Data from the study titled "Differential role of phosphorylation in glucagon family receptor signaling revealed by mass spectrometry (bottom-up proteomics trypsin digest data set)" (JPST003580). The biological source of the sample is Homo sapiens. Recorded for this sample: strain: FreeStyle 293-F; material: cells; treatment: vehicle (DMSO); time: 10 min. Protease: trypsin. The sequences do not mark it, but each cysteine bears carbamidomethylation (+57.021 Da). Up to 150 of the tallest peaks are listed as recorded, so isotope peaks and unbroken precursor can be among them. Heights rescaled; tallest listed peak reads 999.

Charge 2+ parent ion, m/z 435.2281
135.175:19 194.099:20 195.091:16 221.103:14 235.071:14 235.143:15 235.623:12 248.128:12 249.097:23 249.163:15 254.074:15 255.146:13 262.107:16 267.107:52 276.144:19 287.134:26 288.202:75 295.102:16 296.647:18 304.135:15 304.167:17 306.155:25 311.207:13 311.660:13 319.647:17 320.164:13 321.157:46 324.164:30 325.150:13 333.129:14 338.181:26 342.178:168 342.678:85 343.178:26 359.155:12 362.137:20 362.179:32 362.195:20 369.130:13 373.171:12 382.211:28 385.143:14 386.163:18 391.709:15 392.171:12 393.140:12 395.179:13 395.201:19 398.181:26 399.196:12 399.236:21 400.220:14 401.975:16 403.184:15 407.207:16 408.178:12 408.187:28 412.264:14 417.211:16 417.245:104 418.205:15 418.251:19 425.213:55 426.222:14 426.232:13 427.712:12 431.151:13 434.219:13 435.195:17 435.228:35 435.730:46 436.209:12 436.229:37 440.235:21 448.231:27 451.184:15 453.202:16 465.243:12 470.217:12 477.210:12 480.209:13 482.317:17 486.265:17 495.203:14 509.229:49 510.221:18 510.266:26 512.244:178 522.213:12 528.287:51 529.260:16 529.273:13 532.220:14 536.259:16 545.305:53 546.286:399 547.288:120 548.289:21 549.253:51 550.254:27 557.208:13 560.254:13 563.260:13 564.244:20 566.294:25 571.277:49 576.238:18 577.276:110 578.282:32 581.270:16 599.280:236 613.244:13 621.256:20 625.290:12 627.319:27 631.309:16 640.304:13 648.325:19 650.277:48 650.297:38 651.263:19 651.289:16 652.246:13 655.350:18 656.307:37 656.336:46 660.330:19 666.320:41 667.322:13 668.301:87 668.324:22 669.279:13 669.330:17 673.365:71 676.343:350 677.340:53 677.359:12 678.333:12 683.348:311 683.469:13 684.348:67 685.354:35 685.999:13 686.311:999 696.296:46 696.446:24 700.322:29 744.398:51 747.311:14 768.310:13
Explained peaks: y2 at 304.167, y3 at 417.245, y4 at 546.286, y5 at 683.348, y5++ at 342.178, y6++ at 391.709, b3 at 324.164, b4 at 453.202, b5 at 566.294, y2-NH3 at 287.134, y3-H2O at 399.236, y3-NH3 at 400.220, y4-H2O at 528.287, y4-NH3 at 529.260, y5-NH3 at 666.320, b3-H2O at 306.155, a4 at 425.213, precursor-H2O++ at 426.222, precursor++ at 435.228, y5++ 13C at 342.678, y5++ 13C2 at 343.178, y3 13C at 418.251, y4 13C at 547.288, y4 13C2 at 548.289, y5-NH3 13C at 667.322, y5 13C at 684.348, y5 13C2 at 685.354
Peptide call: SVHELER (prob. 98%)
Formula: C36H60N12O13
Theoretical neutral mass: 868.4403 Da
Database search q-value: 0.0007
Protein match: Myosin-14 (MYH14, Q7Z406)
Taxon: Homo sapiens
Measured neutral mass: 868.442 Da
Residues whose order the peaks leave open: E6-R7